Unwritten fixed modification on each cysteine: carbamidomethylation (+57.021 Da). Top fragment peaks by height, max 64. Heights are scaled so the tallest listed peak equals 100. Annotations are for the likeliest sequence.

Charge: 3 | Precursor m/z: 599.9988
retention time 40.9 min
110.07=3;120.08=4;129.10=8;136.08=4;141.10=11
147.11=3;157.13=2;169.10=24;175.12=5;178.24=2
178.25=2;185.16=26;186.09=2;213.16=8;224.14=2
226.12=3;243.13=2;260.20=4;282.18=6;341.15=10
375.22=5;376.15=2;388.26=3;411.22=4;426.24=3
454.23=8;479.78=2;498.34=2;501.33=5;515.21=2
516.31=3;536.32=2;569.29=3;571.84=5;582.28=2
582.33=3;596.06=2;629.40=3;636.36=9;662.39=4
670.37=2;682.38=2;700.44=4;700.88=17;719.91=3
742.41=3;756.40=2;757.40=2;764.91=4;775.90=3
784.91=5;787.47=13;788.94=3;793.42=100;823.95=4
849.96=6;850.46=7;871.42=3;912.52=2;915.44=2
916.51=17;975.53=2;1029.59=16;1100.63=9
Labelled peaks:
m/z 175.12: y1+
m/z 501.33: y4+
m/z 479.78: y9++
m/z 536.32: y10++
m/z 571.84: y11++
m/z 636.36: y12++
m/z 700.88: y13++
m/z 764.91: y14++
m/z 793.42: y15++
m/z 849.96: y16++
m/z 213.16: b2+
m/z 670.37: y6-NH3+
m/z 784.91: y15-NH3++
m/z 185.16: a2+
m/z 186.09: int(GQ)
m/z 850.46: y16++ M+1
Peptide: VIGQEEAITAVADAVRR
P(correct): 99%
Elemental formula: C76H132N24O26
Calculated mass: 1796.9745 Da
Precursor error: +0.1 ppm
Explained intensity: 48%
Backbone bonds with an ion: 10 of 16
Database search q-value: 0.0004
Taxon: Prevotella intermedia

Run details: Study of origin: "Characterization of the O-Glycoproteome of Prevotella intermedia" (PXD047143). Biological source: Prevotella intermedia ATCC 25611 = DSM 20706. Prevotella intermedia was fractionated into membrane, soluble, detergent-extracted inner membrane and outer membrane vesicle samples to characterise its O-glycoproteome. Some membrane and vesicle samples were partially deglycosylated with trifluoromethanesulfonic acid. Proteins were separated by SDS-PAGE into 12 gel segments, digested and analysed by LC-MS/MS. Digest: trypsin. The instrument was Orbitrap Fusion Lumos, and the fragmentation method was HCD.